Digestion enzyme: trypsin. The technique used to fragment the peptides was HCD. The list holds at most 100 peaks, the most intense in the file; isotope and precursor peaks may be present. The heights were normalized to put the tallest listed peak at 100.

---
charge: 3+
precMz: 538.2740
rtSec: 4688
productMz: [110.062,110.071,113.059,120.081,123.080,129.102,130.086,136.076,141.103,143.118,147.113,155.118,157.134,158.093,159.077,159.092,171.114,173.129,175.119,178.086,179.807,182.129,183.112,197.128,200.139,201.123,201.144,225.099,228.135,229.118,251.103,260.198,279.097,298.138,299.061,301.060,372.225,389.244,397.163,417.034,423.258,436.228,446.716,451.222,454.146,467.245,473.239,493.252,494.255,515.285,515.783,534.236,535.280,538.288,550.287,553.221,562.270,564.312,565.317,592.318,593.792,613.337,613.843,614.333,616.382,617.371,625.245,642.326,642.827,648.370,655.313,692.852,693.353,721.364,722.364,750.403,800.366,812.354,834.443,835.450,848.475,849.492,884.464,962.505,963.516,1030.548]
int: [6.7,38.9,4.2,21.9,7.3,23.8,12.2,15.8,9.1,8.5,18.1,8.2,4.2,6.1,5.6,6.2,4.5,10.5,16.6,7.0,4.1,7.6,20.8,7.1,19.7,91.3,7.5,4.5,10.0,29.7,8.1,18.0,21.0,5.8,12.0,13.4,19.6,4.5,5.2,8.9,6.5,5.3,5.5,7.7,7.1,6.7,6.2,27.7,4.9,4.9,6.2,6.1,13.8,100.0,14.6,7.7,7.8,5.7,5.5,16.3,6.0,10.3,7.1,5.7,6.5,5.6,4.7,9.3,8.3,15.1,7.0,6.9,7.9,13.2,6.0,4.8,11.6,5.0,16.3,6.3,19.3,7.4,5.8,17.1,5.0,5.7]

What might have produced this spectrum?
1) DLTPSHQLEVGGGFR (99%)

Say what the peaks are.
{"201.12": "a2", "110.07": "imm(H)", "229.12": "b2", "493.25": "y5", "120.08": "imm(F)", "962.51": "y9", "175.12": "y1", "834.44": "y8", "592.32": "y6", "550.29": "y10++", "721.36": "y7", "642.33": "y12++", "642.83": "y12++ iso1", "693.35": "y13++ iso1", "692.85": "y13++", "835.45": "y8 iso1", "473.24": "y9-NH3++", "158.09": "y1-NH3", "722.36": "y7 iso1", "436.23": "y4", "963.52": "y9 iso1", "494.26": "y5 iso1"}

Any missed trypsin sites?
None present.

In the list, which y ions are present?
y1, y4, y5, y6, y7, y8, y9, y10, y12 and y13.

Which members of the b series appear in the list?
b2.

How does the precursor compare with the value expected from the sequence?
From the calculated m/z, 538.2741, an error of -0.2 ppm follows.